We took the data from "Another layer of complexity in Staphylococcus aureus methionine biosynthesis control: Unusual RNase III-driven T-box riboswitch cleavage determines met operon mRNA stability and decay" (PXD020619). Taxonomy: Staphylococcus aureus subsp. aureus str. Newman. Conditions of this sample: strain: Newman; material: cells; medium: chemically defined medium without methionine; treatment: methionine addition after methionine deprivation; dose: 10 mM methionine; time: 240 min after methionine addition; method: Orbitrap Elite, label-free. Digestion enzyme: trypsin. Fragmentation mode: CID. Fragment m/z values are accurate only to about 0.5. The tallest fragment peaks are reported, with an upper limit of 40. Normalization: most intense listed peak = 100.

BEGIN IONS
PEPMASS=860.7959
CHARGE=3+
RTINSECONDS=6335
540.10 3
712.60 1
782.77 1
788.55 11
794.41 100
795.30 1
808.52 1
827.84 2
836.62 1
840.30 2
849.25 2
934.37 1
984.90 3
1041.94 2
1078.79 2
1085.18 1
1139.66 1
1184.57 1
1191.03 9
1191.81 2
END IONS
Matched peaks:
- 540.10: y10²⁺
- 984.90: y18²⁺
- 1191.03: y22²⁺
- 794.41: y22³⁺
- 788.55: y22-NH3³⁺ or y22-H2O³⁺
Peptide candidates:
- AEPNSNTNVIDLAYPGVLPVVNKR	90%
PTMs: none
Precursor mass error: -1.9 ppm
Intensity explained: 85%
Bond coverage: 3 of 23
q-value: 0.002
Protein's organism: Staphylococcus aureus
Order not shown by the fragments: A1-E2, P3-N6, T7-Y14, P15-R24